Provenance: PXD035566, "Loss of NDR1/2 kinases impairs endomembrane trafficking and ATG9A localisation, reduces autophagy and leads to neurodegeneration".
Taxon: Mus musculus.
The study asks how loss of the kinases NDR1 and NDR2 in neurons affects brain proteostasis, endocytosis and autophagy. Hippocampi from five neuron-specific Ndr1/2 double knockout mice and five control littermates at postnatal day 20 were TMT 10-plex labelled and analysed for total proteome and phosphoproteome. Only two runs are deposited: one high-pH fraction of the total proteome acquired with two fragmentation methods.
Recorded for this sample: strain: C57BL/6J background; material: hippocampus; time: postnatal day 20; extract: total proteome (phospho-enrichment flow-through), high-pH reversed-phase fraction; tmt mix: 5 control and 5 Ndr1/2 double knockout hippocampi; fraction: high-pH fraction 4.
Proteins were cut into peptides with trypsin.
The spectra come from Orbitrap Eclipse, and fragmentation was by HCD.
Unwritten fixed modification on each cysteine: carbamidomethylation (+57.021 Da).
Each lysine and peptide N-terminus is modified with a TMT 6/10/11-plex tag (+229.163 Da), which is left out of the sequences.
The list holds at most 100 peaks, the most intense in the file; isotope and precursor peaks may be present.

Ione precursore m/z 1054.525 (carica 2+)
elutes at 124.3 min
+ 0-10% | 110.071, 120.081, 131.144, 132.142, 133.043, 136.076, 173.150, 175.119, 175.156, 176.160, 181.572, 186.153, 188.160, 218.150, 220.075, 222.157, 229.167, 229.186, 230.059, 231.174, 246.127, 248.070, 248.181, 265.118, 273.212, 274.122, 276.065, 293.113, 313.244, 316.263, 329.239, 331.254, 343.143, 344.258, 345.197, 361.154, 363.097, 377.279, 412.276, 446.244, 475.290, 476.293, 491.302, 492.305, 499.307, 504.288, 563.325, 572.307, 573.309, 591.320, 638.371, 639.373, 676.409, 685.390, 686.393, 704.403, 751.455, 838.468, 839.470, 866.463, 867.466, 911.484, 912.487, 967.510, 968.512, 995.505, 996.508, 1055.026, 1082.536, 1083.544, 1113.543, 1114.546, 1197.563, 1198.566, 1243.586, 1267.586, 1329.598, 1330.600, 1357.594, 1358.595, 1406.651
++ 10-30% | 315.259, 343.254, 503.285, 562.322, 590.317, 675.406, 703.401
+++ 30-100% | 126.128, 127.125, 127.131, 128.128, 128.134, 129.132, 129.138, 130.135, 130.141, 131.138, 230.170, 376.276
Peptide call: LCSLYESDCIFDK
Confidence in the match: very strong, 99%
Formula: C87[13C]8H148N18[15N]2O29S2
Calculated mass: 2107.0372 Da
Matched intensity: 92%
Bonds covered: 12 of 12
Protein: Serine/threonine-protein phosphatase 2A 55 kDa regulatory subunit B gamma isoform (Ppp2r2c, Q8BG02)
Protein's organism: Mus musculus
Stretches of unproven order: none
Peak identities: F immonium 120.081, reporter 126.128, reporter 127.125, reporter 127.131, reporter 128.128, reporter 128.134, reporter 129.132, reporter 129.138, reporter 130.135, reporter 130.141, reporter 131.138, reporter 131.144, reporter isotope 132.142, C(cam) immonium 133.043, Y immonium 136.076, CS-CO internal 220.075, CS-H2O internal 230.059, intact tag 230.170, intact tag isotope 231.174, CI-CO internal 246.127, CS internal 248.070, YE-CO internal 265.118, CI internal 274.122, DC internal 276.065, YE internal 293.113, a_1 315.259, a_1 isotope 316.263, CSL-H2O internal 343.143, b_1 343.254, b_1 isotope 344.258, CSL internal 361.154, SDC internal 363.097, y_1 376.276, y_1 isotope 377.279, a_2 475.290, a_2 isotope 476.293, y_2 491.302, y_2 isotope 492.305, b_2 503.285, b_2 isotope 504.288, a_3 562.322, a_3 isotope 563.325, b_3-H2O 572.307, b_3-H2O isotope 573.309, b_3 590.317, b_3 isotope 591.320, y_3 638.371, y_3 isotope 639.373, a_4 675.406, a_4 isotope 676.409, b_4-H2O 685.390, b_4-H2O isotope 686.393, b_4 703.401, b_4 isotope 704.403, y_4 751.455, a_5 838.468, a_5 isotope 839.470, b_5 866.463, b_5 isotope 867.466, y_5 911.484, y_5 isotope 912.487, a_6 967.510, a_6 isotope 968.512, b_6 995.505, b_6 isotope 996.508, b_7 1082.536, b_7 isotope 1083.544, y_7 1113.543, y_7 isotope 1114.546, b_8 1197.563, b_8 isotope 1198.566, a_9 1329.598, b_9 1357.594